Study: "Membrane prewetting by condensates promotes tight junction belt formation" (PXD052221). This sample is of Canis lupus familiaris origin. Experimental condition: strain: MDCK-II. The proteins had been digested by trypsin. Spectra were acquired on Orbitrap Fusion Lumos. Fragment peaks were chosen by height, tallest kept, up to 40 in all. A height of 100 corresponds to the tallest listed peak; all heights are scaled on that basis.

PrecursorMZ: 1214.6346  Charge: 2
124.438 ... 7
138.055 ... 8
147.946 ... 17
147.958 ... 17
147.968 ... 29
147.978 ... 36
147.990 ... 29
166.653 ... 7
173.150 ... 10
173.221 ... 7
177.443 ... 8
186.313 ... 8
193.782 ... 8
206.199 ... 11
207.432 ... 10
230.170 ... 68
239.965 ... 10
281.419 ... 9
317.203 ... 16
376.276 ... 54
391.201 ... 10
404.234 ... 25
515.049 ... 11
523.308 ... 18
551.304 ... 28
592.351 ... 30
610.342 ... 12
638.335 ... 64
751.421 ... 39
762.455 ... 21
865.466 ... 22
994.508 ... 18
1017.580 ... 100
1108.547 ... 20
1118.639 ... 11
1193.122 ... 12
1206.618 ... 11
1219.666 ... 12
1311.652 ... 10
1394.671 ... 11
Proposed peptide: (+229.16)-SSFSINENTTTPGTGLSEK(+229.16)
Certainty: 0.99
Other possibilities: none in contention
Error: +0.5 ppm; Share of listed intensity explained: 67%; Bond coverage: 14 of 18; Observed mass: 2427.255 Da; Order taken from the database: P12-T14, G15-L16, S17-E18
Annotation: y8 (1017.580), intact tag (230.170), b4 (638.335), y1 (376.276), b5 (751.421), y3 (592.351), b3 (551.304), b2 (404.234), b6 (865.466), y5 (762.455), b8 (1108.547), b7 (994.508), a3 (523.308), b1 (317.203), y10 2+ (610.342), y10 (1219.666), b11-NH3 (1394.671), y9 (1118.639)